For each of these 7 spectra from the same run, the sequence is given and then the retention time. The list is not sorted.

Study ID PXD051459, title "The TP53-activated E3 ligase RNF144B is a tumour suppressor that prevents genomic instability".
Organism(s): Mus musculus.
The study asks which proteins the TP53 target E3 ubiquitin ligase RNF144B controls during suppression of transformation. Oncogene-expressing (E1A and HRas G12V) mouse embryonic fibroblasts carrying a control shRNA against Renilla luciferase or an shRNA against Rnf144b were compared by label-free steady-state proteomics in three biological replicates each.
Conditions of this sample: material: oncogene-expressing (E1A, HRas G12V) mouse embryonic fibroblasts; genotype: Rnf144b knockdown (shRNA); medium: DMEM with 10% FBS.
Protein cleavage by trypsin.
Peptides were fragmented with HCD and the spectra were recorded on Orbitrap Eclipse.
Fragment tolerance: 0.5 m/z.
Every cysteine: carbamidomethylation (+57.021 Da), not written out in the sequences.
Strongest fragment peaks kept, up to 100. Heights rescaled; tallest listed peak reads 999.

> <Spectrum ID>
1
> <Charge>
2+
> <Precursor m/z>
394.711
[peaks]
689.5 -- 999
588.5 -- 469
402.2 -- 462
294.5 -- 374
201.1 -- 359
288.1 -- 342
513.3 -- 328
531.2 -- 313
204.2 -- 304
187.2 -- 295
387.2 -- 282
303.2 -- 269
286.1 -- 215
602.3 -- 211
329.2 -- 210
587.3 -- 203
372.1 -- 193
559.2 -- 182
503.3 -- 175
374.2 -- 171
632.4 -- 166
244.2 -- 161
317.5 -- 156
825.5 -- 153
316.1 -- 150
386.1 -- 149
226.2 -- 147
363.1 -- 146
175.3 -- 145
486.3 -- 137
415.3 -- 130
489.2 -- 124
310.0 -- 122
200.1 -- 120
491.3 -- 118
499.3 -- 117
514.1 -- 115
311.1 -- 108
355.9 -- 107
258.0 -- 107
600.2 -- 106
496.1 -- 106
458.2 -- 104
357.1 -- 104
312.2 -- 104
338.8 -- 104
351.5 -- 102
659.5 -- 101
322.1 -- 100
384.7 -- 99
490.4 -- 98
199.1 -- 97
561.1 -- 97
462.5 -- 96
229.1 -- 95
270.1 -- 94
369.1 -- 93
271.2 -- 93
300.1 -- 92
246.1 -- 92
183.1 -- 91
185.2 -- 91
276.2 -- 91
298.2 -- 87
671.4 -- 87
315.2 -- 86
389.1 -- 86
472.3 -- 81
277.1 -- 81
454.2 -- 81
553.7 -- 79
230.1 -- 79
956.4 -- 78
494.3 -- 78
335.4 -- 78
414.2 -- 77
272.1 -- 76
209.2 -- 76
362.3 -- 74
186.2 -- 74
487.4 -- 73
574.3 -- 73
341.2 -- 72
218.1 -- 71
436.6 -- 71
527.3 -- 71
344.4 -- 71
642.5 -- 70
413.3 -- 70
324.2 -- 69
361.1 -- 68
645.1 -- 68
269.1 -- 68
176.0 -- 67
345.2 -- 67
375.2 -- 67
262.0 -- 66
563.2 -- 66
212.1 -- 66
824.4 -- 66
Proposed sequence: VGEEAVGK
Confidence: very strong, 99%
Fragment assignments:
* 187.2 = y2-NH3+
* 204.2 = y2+
* 286.1 = b3+
* 303.2 = y3+
* 374.2 = y4+
* 415.3 = b4+
* 486.3 = b5+
* 503.3 = y5+
* 632.4 = y6+
* 642.5 = b7+
* 671.4 = y7-H2O+
* 689.5 = y7+
Eluted at 11.9 min

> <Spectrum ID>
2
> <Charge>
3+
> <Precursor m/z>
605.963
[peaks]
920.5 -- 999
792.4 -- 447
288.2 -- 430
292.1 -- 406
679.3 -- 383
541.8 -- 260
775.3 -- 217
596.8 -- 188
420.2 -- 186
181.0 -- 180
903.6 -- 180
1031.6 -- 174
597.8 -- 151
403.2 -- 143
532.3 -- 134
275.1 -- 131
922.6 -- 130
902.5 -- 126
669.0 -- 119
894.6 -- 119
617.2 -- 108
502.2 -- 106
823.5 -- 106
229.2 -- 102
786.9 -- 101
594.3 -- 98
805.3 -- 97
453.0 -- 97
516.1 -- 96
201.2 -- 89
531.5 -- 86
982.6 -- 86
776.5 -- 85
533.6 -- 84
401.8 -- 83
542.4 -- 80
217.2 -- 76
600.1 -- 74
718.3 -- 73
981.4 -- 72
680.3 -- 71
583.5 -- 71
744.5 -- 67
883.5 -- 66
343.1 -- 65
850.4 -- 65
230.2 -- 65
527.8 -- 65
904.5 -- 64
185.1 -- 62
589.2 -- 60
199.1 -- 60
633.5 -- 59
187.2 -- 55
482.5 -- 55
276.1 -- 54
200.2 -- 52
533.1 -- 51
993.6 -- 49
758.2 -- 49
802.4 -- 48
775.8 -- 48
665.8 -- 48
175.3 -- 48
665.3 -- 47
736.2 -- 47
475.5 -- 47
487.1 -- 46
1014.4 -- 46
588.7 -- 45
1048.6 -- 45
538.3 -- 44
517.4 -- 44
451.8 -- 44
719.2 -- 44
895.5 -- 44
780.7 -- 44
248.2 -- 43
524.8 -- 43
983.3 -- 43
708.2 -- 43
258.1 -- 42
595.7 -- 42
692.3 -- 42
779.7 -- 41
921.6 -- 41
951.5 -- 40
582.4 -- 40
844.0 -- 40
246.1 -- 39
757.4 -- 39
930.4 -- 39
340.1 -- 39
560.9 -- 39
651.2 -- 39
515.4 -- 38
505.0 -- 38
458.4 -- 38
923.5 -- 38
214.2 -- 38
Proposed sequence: KEEADYSAFGTDTLIR
Confidence: very strong, 99%
Fragment assignments:
* 201.2 = y3++
* 258.1 = b2+
* 288.2 = y2+
* 502.2 = y4+
* 617.2 = y5+
* 679.3 = y12++
* 736.2 = b6+
* 757.4 = y7-H2O+
* 775.3 = y7+
* 805.3 = b7-H2O+
* 823.5 = b7+
* 894.6 = b8+
* 895.5 = b8+ M+1
* 922.6 = y8+
* 923.5 = y8+ M+1
* 993.6 = y9+
Eluted at 60.0 min

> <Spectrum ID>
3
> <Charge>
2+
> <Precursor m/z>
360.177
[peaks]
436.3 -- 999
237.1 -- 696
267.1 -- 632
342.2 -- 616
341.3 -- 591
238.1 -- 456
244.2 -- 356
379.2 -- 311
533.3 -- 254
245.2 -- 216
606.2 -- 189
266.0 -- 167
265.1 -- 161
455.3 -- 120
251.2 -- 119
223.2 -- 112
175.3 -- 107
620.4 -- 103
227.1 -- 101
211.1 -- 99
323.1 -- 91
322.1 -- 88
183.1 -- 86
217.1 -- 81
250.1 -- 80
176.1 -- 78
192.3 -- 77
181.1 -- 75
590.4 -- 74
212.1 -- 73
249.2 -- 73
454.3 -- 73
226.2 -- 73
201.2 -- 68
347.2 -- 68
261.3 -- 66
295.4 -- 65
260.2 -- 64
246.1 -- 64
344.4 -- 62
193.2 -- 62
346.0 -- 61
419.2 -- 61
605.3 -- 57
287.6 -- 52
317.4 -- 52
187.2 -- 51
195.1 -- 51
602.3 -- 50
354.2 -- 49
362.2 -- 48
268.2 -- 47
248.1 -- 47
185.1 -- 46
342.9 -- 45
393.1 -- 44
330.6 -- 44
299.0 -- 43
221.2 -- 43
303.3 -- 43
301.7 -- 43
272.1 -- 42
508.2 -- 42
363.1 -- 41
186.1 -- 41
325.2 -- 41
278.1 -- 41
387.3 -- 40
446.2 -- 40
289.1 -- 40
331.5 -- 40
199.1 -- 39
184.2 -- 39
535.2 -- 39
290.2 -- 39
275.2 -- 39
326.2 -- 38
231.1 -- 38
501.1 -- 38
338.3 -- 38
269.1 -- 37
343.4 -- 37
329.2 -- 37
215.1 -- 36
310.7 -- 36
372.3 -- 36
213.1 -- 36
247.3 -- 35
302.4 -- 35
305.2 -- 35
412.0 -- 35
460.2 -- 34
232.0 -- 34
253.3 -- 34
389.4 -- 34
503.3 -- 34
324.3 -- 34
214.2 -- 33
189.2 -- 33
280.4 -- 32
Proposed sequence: EGPGGFR
Confidence: very strong, 99%
Fragment assignments:
* 175.3 = y1+
* 266.0 = b3-H2O+
* 267.1 = y5++
* 322.1 = y2+
* 323.1 = b4-H2O+
* 341.3 = b4+
* 379.2 = y3+
* 436.3 = y4+
* 533.3 = y5+
* 590.4 = y6+
Eluted at 16.8 min

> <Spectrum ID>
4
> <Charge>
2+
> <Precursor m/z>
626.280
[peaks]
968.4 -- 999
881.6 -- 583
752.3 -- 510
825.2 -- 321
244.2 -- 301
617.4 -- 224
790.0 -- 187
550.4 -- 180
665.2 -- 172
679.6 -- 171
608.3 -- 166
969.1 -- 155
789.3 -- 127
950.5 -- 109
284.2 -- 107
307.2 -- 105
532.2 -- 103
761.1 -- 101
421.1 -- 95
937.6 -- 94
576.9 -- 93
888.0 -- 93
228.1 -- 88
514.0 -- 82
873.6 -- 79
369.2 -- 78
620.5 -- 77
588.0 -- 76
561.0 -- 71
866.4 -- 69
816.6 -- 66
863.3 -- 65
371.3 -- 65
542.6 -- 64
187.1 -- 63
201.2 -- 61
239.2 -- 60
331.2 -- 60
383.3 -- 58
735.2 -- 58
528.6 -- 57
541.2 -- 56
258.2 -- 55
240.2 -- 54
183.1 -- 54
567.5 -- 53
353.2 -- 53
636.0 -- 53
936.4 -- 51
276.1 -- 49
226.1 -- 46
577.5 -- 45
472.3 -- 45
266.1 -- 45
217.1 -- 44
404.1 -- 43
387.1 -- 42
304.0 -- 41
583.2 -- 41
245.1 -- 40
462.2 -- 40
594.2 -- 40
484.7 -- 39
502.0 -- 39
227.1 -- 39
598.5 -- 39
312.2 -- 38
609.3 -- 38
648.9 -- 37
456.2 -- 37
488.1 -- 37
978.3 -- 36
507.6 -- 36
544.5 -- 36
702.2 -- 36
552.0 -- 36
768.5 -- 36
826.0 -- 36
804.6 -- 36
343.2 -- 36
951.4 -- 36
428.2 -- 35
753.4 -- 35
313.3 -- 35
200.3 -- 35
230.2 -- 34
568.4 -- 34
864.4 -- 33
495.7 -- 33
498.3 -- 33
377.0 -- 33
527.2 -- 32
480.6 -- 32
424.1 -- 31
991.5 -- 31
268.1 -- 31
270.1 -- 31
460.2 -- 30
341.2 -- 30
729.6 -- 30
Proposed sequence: LGLSESDENCK
Confidence: very strong, 99%
Fragment assignments:
* 284.2 = b3+
* 307.2 = y2+
* 353.2 = b4-H2O+
* 371.3 = b4+
* 421.1 = y3+
* 532.2 = y4-H2O+ or y9-H2O++
* 550.4 = y4+
* 617.4 = prec-H2O++
* 665.2 = y5+
* 752.3 = y6+
* 753.4 = y6+ M+1
* 863.3 = y7-H2O+
* 881.6 = y7+
* 950.5 = y8-H2O+
* 968.4 = y8+
Eluted at 25.9 min

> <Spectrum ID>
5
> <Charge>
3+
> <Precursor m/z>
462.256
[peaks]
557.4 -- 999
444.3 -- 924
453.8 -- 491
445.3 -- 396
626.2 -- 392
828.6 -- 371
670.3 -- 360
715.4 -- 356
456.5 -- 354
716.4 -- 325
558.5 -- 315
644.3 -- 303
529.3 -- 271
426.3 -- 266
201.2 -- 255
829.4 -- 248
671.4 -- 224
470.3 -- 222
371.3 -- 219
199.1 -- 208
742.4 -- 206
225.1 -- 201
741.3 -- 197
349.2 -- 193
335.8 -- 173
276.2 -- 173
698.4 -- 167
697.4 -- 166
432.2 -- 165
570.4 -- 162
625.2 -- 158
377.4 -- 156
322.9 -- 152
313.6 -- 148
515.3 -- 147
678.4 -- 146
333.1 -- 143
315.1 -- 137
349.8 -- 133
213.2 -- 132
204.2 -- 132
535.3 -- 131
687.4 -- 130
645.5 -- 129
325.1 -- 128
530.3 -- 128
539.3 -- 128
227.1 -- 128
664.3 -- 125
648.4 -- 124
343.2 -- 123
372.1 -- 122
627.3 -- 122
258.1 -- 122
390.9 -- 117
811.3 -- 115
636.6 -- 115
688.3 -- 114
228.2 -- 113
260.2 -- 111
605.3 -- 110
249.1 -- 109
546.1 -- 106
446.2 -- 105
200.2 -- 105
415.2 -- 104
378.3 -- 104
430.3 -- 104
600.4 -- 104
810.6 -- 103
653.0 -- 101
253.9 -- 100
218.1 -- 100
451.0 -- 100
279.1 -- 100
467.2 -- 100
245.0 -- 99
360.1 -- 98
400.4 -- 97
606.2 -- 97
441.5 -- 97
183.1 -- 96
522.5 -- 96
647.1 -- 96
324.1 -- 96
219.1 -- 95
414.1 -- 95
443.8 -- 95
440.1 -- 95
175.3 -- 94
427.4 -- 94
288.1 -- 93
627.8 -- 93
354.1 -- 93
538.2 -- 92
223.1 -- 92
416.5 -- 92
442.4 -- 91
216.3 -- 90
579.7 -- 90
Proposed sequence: RVSTISALSHEGK
Confidence: very strong, 99%
Fragment assignments:
* 204.2 = y2+
* 322.9 = b6++
* 333.1 = y3+
* 335.8 = y6++
* 343.2 = b3+
* 444.3 = b4+
* 456.5 = prec-H2O+++
* 470.3 = y4+
* 539.3 = b5-H2O+ or y5-H2O+
* 557.4 = y5+ or b5+
* 644.3 = b6+
* 645.5 = b6+ M+1
* 670.3 = y6+
* 715.4 = b7+
* 741.3 = y7+
* 828.6 = b8+ or y8+
Eluted at 16.4 min

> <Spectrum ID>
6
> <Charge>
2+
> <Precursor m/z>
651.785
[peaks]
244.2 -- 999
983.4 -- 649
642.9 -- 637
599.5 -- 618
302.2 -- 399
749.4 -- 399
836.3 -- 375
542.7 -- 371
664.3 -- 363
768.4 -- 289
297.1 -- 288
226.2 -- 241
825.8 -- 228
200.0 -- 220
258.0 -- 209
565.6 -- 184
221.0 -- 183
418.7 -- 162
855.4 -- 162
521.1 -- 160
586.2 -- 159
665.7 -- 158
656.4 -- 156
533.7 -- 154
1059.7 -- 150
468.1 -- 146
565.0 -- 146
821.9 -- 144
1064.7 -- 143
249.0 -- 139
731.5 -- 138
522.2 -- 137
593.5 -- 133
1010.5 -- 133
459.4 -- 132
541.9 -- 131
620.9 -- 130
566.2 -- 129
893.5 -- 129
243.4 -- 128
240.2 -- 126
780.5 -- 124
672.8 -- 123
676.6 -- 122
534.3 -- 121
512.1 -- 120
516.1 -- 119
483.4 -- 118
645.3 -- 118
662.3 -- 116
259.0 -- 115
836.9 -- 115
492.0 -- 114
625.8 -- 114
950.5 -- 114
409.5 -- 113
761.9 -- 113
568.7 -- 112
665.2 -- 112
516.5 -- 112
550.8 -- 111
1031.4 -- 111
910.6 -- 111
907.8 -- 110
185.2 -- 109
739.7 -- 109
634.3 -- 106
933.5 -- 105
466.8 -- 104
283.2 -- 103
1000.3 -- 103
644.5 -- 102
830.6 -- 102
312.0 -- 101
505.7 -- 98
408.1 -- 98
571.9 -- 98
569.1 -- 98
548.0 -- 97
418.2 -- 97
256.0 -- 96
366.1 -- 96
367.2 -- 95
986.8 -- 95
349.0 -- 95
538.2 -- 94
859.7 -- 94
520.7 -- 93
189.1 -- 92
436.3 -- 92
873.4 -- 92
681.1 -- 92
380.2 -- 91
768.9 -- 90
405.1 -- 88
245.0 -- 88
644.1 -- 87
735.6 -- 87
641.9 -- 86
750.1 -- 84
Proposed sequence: MSTFSSEDDRK
Confidence: very strong, 99%
Fragment assignments:
* 302.2 = b3-H2O+
* 418.2 = y3+
* 542.7 = y9++
* 642.9 = prec-H2O++
* 662.3 = y5+
* 749.4 = y6+
* 836.3 = y7+
* 983.4 = y8+
* 1000.3 = b9+
Eluted at 14.7 min

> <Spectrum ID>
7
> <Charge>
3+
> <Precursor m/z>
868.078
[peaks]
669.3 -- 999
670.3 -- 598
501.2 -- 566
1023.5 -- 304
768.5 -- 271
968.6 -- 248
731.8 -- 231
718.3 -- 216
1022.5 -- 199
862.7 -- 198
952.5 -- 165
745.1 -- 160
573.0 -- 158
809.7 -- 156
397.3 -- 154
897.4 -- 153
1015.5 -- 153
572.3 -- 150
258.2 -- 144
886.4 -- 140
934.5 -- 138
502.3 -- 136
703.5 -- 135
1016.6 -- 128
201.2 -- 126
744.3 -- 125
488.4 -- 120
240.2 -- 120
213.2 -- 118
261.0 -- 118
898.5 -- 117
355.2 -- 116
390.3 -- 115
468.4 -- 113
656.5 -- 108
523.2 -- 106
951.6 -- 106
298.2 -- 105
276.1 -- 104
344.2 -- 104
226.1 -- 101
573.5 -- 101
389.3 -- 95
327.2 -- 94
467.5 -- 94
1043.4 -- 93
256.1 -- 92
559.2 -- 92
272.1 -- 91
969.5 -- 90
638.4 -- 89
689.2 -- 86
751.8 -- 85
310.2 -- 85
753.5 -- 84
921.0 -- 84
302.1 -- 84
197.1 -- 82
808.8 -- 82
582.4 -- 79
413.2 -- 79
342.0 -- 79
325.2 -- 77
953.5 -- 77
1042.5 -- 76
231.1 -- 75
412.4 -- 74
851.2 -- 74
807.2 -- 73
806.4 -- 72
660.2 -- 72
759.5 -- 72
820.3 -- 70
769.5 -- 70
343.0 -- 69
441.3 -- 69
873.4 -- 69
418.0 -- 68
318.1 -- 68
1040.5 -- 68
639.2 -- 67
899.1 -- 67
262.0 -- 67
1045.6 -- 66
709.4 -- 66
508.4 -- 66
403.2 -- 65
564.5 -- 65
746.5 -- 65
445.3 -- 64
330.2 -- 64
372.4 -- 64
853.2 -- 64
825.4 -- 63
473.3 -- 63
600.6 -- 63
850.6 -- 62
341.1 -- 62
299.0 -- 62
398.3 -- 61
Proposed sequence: VPPPPETPAEEMETEAEVPAPQEK
Confidence: very strong, 99%
Fragment assignments:
* 197.1 = b2+
* 276.1 = y2+
* 501.2 = y4+
* 502.3 = y4+ M+1
* 572.3 = y5+
* 638.4 = b12++
* 669.3 = y6+
* 718.3 = b7+
* 744.3 = b14-H2O++
* 753.5 = b14++
* 768.5 = y7+
* 769.5 = y7+ M+1
* 886.4 = b9+
* 897.4 = y8+
* 968.6 = y9+
* 969.5 = y9+ M+1
* 1015.5 = b10+
* 1042.5 = b20-H2O++
Eluted at 66.4 min